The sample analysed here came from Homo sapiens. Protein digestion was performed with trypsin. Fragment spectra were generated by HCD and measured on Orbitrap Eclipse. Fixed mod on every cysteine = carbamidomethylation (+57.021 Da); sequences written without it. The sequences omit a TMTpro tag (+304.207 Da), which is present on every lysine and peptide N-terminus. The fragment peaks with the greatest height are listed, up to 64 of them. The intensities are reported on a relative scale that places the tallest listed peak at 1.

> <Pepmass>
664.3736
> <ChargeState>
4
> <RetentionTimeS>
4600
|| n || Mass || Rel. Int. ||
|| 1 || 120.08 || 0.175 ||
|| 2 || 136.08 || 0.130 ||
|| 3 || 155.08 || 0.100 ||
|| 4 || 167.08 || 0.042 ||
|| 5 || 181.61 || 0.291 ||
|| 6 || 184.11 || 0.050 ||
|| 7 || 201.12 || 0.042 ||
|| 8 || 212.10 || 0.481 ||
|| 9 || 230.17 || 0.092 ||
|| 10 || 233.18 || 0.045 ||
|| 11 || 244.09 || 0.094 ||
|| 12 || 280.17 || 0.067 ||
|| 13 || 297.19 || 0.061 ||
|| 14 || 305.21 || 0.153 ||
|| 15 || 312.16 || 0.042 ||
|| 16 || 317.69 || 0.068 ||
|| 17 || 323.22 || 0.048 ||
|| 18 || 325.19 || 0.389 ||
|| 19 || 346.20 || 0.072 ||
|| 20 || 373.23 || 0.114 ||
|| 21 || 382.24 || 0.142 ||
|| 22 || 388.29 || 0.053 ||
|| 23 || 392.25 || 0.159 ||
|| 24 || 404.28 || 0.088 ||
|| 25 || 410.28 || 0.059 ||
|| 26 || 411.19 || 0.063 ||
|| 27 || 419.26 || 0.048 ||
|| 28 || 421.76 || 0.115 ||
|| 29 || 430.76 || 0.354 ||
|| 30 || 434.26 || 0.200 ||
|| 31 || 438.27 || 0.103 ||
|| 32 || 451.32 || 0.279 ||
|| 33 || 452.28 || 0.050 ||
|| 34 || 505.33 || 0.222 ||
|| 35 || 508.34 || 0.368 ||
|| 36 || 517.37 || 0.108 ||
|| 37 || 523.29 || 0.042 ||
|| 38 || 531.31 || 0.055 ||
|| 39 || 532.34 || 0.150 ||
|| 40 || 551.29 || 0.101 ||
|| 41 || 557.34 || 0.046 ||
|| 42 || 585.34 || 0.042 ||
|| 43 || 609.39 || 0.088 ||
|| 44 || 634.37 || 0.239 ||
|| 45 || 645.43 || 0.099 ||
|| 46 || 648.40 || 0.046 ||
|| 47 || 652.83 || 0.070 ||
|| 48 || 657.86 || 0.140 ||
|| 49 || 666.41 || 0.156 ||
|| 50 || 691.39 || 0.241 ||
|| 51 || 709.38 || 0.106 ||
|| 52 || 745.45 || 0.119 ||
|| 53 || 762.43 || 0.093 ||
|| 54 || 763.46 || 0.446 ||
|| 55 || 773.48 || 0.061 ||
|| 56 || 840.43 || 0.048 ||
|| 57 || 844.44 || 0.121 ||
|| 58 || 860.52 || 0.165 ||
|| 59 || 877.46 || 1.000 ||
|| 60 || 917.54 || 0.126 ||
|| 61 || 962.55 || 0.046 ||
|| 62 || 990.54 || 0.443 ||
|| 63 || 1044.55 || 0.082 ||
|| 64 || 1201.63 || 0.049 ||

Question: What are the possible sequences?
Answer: {"SLEGADLPNLLFYGPPGTGK": "99%"}

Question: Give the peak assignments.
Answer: 877.46 -> b6, 212.10 -> int. PN, 763.46 -> y5, 990.54 -> b7, 325.19 -> int. LPN, 508.34 -> y2, 430.76 -> y6²⁺, 451.32 -> y1, 691.39 -> b4, 634.37 -> b3, 505.33 -> b2, 120.08 -> Imm-F, 860.52 -> y6, 392.25 -> b1, 666.41 -> y4, 305.21 -> cleaved tag, 382.24 -> y5²⁺, 136.08 -> Imm-Y, 917.54 -> y7, 745.45 -> y5-H2O, 421.76 -> y6-H2O²⁺, 373.23 -> y5-H2O²⁺, 438.27 -> int. LPNL, 155.08 -> int. GP, 244.09 -> int. GAD, 762.43 -> b5, 609.39 -> y3, 184.11 -> int. PN-CO, 1201.63 -> b9, 962.55 -> a7, 648.40 -> y4-H2O, 585.34 -> int. PNLLF

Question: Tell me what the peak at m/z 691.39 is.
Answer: m/z 691.39 corresponds to b4, i.e. the first 4 residues (SLEG), charge 1+.

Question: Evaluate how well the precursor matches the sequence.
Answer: Computed m/z 664.3726, giving +1.5 ppm error.

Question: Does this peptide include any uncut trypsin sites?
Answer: No missed cleavages.

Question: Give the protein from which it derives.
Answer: Replication factor C subunit 4 (RFC4, P35249), residues 65 to 84.